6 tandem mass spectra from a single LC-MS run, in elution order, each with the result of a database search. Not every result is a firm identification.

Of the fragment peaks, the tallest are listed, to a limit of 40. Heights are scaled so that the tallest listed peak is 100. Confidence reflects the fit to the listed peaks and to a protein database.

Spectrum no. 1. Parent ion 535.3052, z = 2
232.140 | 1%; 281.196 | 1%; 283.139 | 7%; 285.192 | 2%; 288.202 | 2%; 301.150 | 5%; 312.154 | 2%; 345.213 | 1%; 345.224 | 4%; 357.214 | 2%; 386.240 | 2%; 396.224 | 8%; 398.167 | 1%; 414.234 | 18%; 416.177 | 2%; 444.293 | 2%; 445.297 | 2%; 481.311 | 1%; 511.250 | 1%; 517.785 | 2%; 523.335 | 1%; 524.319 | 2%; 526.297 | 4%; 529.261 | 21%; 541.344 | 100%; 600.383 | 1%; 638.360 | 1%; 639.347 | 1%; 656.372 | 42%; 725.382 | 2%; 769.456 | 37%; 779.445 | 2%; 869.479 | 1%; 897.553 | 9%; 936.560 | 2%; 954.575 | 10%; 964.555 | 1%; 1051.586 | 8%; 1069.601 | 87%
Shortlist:
- DGKLDPVIGR (0.99)
Modifications: none; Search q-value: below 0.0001; Measured neutral mass: 1068.596 Da
Marked peaks: y2 (232.140), b3-H2O (283.139), b3 (301.150), internal DPV (312.154), y3 (345.224), internal KLD (357.214), a4 (386.240), b4-H2O (396.224), b4 (414.234), y4 (444.293), b5-H2O (511.250), y5-NH3 (524.319), p-H2O(2+) (526.297), b5 (529.261), y5 (541.344), y6-H2O (638.360), y6-NH3 (639.347), y6 (656.372), b7 (725.382), y7 (769.456), y8 (897.553), y9-H2O (936.560), y9 (954.575), p (1069.601)

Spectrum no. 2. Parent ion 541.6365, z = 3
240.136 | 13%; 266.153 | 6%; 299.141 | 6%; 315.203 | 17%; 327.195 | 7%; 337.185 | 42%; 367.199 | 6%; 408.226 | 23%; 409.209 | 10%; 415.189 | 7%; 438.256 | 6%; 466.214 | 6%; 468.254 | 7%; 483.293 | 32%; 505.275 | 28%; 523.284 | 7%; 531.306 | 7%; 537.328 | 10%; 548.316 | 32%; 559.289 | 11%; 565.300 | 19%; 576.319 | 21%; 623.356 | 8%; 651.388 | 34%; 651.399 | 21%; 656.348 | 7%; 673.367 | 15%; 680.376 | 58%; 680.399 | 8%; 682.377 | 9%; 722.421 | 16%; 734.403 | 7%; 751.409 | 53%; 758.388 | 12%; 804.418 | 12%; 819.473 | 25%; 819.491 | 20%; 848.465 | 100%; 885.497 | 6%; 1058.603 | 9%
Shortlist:
- VEPAPAPAAPAPAPAPAK (0.90)
Modifications: none; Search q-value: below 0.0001; Measured neutral mass: 1621.888 Da
Marked peaks: internal APA (240.136), internal PAP (266.153), y3 (315.203), internal PAPA (337.185), internal PAPAA (408.226), y5 (483.293), internal PAPAPA (505.275), b6 (565.300), y7 (651.388), y8 (722.421), y9 (819.473), y12 (1058.603)
Probable co-eluting peptide: AYPAGSYVVR, charge 2, m/z 541.79; its peaks: y5 (623.356), y6 (680.376), y7 (751.409), y8 (848.465)

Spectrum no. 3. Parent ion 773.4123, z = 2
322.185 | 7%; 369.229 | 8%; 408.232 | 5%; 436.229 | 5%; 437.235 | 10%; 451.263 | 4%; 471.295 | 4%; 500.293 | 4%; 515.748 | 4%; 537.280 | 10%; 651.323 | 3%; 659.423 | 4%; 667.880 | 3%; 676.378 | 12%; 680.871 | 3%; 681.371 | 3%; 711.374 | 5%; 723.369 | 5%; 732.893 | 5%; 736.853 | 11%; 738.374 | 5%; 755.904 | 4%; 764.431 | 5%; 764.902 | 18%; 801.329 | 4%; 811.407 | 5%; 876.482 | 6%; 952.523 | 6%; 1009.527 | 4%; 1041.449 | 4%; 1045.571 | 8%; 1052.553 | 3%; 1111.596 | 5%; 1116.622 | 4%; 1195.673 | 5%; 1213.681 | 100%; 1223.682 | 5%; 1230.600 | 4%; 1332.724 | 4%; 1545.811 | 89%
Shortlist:
- GGAHITGGGLIENPPR (0.90)
Modifications: none; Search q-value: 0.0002; Measured neutral mass: 1544.810 Da
Marked peaks: y3 (369.229), b5 (436.229), b6 (537.280), b8 (651.323), y13(2+) (680.871), y13(2+) 13C (681.371), p-NH3(2+) (764.902), y9 (952.523), y12 (1223.682), p (1545.811)

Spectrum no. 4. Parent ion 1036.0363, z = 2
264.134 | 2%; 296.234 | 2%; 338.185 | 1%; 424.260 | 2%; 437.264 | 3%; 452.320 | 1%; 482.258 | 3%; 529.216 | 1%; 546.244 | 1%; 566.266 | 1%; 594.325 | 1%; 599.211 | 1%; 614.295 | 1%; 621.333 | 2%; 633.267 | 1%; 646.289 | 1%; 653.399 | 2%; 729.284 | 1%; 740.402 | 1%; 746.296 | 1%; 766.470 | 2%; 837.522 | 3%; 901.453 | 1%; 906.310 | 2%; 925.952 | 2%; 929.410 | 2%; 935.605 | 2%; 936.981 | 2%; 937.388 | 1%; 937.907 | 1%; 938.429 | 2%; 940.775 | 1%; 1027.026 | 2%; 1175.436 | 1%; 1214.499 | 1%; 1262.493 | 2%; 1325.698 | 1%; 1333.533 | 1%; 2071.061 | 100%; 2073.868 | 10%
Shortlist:
- SGKPIIGIAQTGSDISPC[Carbamidomethyl]NR (0.45)
- SGKPIIGIAQTGSDLSPC[Carbamidomethyl]NR (0.45)
Measured neutral mass: 2070.058 Da
Marked peaks, assuming the first: y4-NH3 (529.216), y4 (546.244), y5 (633.267), b7 (653.399), b8 (766.470), b9 (837.522), p-H2O(2+) (1027.026), b14 (1325.698), p (2071.061)

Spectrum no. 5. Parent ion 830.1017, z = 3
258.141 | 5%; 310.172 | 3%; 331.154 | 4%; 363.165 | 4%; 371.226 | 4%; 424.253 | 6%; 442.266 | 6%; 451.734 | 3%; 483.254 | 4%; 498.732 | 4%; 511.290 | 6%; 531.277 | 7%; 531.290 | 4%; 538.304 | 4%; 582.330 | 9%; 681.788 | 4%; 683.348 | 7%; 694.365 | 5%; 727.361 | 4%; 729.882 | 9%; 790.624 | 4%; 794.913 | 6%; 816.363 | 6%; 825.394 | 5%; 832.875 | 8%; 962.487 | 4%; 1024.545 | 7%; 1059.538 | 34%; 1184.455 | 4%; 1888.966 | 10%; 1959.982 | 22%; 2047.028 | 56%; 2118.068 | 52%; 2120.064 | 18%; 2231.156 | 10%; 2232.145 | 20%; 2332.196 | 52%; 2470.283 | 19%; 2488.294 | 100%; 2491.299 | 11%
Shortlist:
- GVTLASASTLEAEGKGADKDAAAAVGK (0.90)
Modifications: none; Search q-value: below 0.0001; Measured neutral mass: 2487.283 Da
Marked peaks: b3 (258.141), b4 (371.226), b5-H2O (424.253), b5 (442.266), b6-H2O (511.290), b7-H2O (582.330), y15(2+) (694.365), y16(2+) (729.882), y23(2+) (1059.538), y20 (1888.966), y21 (1959.982), y22 (2047.028), y23 (2118.068), y24 (2231.156), y24 13C (2232.145), y25 (2332.196), p (2488.294)

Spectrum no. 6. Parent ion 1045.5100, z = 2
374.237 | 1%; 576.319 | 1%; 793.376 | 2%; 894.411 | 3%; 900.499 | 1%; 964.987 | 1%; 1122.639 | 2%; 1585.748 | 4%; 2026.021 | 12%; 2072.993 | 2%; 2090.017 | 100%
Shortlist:
- GM[Oxidation]TVAAHGSTFGGNPLAMAVGK (0.60)
Measured neutral mass: 2089.005 Da
Marked peaks: y4 (374.237), y6 (576.319), b17(2+) (793.376), b19(2+) (894.411), y9 (900.499), b17 (1585.748), p (2090.017)

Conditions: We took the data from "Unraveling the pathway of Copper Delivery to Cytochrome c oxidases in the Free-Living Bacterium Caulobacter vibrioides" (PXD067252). Taxon: Caulobacter vibrioides NA1000. The sample: strain: NA1000; material: whole cells. The proteins were cleaved with trypsin. MS used: timsTOF Pro.